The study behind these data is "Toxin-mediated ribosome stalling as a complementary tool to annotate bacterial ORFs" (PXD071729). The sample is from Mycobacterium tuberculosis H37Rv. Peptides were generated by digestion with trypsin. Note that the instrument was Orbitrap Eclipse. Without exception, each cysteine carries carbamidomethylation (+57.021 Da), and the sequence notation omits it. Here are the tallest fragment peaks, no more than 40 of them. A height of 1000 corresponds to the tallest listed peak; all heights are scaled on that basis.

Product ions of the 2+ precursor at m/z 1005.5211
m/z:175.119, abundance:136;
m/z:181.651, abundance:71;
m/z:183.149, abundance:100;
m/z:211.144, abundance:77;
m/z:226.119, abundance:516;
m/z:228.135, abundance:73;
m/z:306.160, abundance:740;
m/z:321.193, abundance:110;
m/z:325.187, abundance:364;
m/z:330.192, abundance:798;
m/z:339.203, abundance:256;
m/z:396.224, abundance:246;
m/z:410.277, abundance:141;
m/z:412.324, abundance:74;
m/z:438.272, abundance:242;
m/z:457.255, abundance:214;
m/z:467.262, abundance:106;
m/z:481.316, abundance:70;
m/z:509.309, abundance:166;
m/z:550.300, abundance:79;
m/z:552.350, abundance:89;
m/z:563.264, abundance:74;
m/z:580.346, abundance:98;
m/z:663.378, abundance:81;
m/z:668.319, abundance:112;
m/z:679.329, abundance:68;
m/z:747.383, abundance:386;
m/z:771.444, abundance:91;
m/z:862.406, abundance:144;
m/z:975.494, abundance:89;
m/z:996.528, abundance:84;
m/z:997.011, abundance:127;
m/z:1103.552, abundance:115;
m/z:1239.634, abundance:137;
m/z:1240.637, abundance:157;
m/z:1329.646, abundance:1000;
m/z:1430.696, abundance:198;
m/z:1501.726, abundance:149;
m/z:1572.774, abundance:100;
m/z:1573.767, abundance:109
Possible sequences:
1. LPQVAATPEQIDALAADMR, almost certain, 99%
Intensity explained: 76%
Cleavages seen: 13 of 18
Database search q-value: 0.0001
Protein match: 4-hydroxy-tetrahydrodipicolinate synthase (dapA, P9WP25)
Stretches of unproven order: L1-P2, P8-E9, A13-L14, A15-D17
Identified fragments:
175.119	y1
306.160	y2
563.264	y5
747.383	y7
862.406	y8
975.494	y9
1103.552	y10
1329.646	y12
1430.696	y13
1501.726	y14
1572.774	y15
211.144	b2
339.203	b3
438.272	b4
509.309	b5
580.346	b6
321.193	b3-18
663.378	b7-18
183.149	a2
410.277	a4
481.316	a5
552.350	a6
997.011	p-17^2
226.119	PQ internal
228.135	QV internal
325.187	PQV internal
396.224	PQVA internal
467.262	PQVAA internal
1573.767	y15 13C